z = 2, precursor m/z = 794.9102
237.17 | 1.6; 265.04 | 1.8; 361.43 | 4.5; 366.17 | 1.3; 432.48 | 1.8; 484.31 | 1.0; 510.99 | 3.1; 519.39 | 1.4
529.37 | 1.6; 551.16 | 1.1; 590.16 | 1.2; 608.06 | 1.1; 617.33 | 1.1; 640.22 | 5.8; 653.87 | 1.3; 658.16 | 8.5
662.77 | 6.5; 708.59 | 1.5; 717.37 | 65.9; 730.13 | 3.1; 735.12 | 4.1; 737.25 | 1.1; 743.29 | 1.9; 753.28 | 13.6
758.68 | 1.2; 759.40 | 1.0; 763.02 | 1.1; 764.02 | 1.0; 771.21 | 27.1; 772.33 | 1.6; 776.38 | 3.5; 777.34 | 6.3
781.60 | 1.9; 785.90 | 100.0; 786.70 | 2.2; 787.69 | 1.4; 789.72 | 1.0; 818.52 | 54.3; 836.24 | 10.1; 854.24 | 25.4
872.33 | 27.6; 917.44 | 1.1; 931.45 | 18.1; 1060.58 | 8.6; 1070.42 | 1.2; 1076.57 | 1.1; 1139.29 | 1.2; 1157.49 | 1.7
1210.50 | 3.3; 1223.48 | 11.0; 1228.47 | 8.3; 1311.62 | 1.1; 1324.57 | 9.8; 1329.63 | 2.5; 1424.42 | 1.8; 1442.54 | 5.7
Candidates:
1. TYTYELTPTSATIK [very high]
Modified residues: none | Formula: C72H113N15O25 | Mass error: +1.7 ppm | Matched intensity: 86% | Species: Butyrivibrio fibrisolvens | Order taken from the database: T1-Y2, P8-A11
What each peak is: 361.43 is y3, 510.99 is b4-H2O, 640.22 is b5-H2O, 658.16 is b5, 662.77 is y12^2, 717.37 is y7, 753.28 is b6-H2O, 771.21 is b6, 772.33 is b6+i, 785.90 is p-H2O^2, 818.52 is y8, 854.24 is b7-H2O, 872.33 is b7, 931.45 is y9, 1060.58 is y10, 1210.50 is b11-H2O, 1223.48 is y11, 1228.47 is b11, 1324.57 is y12, 1329.63 is b12, 1442.54 is b13

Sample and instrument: Conditions of this sample: medium: YCFA medium. Digested with trypsin. The peptide ions were fragmented by CID. Low-resolution MS/MS; allow 0.5 m/z on fragment masses.